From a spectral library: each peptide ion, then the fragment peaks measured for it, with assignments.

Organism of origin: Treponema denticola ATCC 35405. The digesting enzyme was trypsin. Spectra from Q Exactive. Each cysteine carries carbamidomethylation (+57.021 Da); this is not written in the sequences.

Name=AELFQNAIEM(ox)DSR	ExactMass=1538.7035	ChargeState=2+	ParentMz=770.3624
| mz | rel. int. | ion |
| ---: | ---: | ---: |
| 120.081 | 6493 | imm. F |
| 129.102 | 2942 |  |
| 130.086 | 897 |  |
| 136.076 | 4494 |  |
| 141.102 | 991 |  |
| 147.113 | 1338 |  |
| 155.082 | 993 |  |
| 158.092 | 600 | y1-NH3 |
| 165.102 | 1005 |  |
| 169.097 | 1505 |  |
| 171.113 | 770 |  |
| 173.092 | 3352 | a2 |
| 175.119 | 2145 | y1 |
| 185.056 | 610 |  |
| 186.087 | 713 | internal NA |
| 186.124 | 1782 |  |
| 197.128 | 650 |  |
| 199.108 | 654 |  |
| 201.087 | 9999 | b2 |
| 201.123 | 839 |  |
| 213.087 | 715 |  |
| 215.139 | 1110 | internal EL-CO |
| 217.134 | 659 |  |
| 226.083 | 706 |  |
| 226.118 | 634 |  |
| 227.102 | 1059 |  |
| 229.117 | 803 |  |
| 231.061 | 814 |  |
| 233.165 | 1803 | internal LF-CO |
| 237.123 | 566 |  |
| 243.109 | 624 | internal QN |
| 243.134 | 1028 | internal EL |
| 245.128 | 1460 |  |
| 261.160 | 791 | internal LF |
| 262.151 | 7651 | y2 |
| 276.134 | 1636 | internal FQ |
| 297.120 | 684 |  |
| 314.172 | 3703 | b3 |
| 344.197 | 585 |  |
| 355.163 | 822 |  |
| 361.245 | 584 |  |
| 377.181 | 731 | y3 |
| 382.208 | 717 |  |
| 460.215 | 995 | y4-CH4SO |
| 524.214 | 821 | y4 |
| 589.257 | 2127 | y5-CH4SO |
| 618.342 | 812 |  |
| 653.257 | 1683 | y5 |
| 702.342 | 2462 | y6-CH4SO |
| 717.410 | 845 |  |
| 766.340 | 1548 | y6 |
| 773.379 | 2536 | y7-CH4SO |
| 816.489 | 956 |  |
| 818.442 | 1184 |  |
| 837.376 | 1221 | y7 |
| 870.397 | 796 |  |
| 887.422 | 4619 | y8-CH4SO |
| 915.550 | 633 |  |
| 951.419 | 1916 | y8 |
| 998.454 | 1675 |  |
| 1015.481 | 2993 | y9-CH4SO |
| 1062.452 | 715 | y9-NH3 |
| 1079.479 | 975 | y9 |
| 1162.548 | 2138 | y10-CH4SO |
How sure: secure, 99%